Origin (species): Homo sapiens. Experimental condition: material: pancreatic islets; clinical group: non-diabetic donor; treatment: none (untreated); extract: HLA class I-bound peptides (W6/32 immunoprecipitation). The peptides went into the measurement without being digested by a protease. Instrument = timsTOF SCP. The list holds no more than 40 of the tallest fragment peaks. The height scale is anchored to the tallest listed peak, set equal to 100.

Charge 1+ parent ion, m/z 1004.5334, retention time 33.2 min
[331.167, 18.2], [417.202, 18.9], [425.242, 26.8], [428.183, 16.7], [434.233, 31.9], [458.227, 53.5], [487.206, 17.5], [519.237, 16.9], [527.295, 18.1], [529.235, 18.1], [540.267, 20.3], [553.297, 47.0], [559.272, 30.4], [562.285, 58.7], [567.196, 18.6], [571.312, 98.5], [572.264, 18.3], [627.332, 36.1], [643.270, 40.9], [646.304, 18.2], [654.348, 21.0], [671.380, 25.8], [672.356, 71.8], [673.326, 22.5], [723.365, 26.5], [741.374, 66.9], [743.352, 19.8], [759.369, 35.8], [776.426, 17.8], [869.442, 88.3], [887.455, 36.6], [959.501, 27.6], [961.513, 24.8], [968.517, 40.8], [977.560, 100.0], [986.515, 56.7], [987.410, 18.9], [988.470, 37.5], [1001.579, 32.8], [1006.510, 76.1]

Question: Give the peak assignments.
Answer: 331.167 [internal-TQT] | 417.202 [y4-NH3] | 425.242 [b4-H2O] | 434.233 [y4] | 458.227 [internal-LDTQ] | 553.297 [b5-H2O] | 562.285 [y5] | 571.312 [b5] | 646.304 [y6-NH3] | 654.348 [b6-H2O] | 672.356 [b6] | 741.374 [b7-H2O] | 759.369 [b7] | 869.442 [b8-H2O] | 887.455 [b8] | 986.515 [p-H2O]

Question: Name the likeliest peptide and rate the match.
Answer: LLDTQTSQV (high)

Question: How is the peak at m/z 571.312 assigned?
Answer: Identity of m/z 571.312: b5 - the first 5 residues (LLDTQ), charge 1+.

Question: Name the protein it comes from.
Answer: Epiplakin (EPPK1, P58107), residues 1384 to 1392.